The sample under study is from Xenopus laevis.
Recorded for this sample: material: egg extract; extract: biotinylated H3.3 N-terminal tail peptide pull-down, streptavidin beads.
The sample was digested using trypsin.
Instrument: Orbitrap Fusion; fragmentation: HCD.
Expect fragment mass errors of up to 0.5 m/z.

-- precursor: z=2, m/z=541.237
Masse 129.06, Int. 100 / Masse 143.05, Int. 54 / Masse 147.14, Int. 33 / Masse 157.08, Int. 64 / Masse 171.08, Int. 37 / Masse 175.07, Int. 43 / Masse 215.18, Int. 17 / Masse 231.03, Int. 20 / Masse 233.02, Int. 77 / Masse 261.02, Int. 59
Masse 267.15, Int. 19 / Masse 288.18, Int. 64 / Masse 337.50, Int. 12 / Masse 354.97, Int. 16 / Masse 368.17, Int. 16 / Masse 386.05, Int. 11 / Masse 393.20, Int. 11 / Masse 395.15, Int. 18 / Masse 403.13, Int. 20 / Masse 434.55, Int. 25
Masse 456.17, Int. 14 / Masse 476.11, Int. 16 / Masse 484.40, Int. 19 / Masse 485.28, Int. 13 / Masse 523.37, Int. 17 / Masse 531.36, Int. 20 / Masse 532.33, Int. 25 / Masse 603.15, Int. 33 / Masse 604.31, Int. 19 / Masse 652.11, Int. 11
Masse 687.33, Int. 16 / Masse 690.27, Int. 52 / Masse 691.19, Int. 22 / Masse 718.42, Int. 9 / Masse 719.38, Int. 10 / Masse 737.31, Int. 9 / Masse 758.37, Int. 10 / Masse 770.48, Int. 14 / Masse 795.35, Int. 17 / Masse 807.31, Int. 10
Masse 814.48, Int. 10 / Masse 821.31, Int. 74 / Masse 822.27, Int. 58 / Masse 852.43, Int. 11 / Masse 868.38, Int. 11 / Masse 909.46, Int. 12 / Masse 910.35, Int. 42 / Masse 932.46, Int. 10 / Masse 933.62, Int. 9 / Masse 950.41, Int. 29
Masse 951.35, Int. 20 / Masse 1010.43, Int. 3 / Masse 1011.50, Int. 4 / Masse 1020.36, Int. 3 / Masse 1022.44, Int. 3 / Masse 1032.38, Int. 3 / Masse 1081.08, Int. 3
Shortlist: {"MEMSAEDLR": "near certain"}
Calculated mass: 1080.4580 Da
Intensity explained: 41%
Observed mass: 1080.459 Da
Order not fixed by the main ion series: A5-E6
Identified fragments: 175.07 is y1; 288.18 is y2; 403.13 is y3; 603.15 is y5; 690.27 is y6; 821.31 is y7; 950.41 is y8; 261.02 is b2; 157.08 is y1-H2O; 386.05 is y3-NH3; 233.02 is a2; 691.19 is y6 iso1; 951.35 is y8 iso1